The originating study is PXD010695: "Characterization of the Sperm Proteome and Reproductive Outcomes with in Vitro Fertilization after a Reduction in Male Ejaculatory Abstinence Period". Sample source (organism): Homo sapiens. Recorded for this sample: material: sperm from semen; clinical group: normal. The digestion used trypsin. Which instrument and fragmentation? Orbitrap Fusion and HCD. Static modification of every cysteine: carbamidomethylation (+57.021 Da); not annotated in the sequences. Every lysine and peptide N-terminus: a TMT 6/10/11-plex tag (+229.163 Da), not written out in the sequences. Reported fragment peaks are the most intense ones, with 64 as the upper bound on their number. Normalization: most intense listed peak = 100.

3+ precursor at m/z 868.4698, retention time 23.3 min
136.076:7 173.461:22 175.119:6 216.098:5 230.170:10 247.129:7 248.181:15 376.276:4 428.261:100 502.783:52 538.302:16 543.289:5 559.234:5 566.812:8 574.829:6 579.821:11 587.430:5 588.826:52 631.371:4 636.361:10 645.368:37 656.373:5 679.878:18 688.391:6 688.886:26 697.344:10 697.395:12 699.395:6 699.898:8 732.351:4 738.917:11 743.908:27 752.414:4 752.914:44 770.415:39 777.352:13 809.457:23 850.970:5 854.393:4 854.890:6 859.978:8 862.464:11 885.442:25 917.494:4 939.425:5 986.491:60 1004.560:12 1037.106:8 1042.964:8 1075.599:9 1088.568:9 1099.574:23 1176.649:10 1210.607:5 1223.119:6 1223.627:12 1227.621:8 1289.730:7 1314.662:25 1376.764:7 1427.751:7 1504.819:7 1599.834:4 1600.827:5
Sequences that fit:
- KACADATLSQITN(+0.98)NIDPVGR, 99%
Mods: deamidation on N13
Elemental formula: C104[13C]8H189N29[15N]2O37S
Theoretical neutral mass: 2602.3790 Da
Error: +3.3 ppm
Explained intensity: 78%
Cleavages seen: 14 of 19
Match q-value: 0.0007
Precursor neutral mass: 2602.388 Da
Marked peaks: y1 = 175.12 | int SQ = 216.10 | cleaved tag = 230.17 | y4 = 428.26 | b5++ = 502.78 | b6++ = 538.30 | y5 = 543.29 | b7-H2O++ = 579.82 | b1 = 587.43 | b7++ = 588.83 | b8-H2O++ = 636.36 | b8++ = 645.37 | y6 = 656.37 | b9-H2O++ = 679.88 | b9++ = 688.89 | b10-H2O++ = 743.91 | b10++ = 752.91 | y7 = 770.42 | b11++ = 809.46 | b12-H2O++ = 850.97 | b12++ = 859.98 | p-H2O+++ = 862.46 | y8 = 885.44 | b13++ = 917.49 | y9 = 986.49 | b5 = 1004.56 | b6 = 1075.60 | b16++ = 1088.57 | y10 = 1099.57 | b7 = 1176.65 | y11-NH3 = 1210.61 | b8 = 1289.73 | y12 = 1314.66 | b9 = 1376.76 | y13 = 1427.75 | b10 = 1504.82 | y15 = 1599.83 | y15 isotope = 1600.83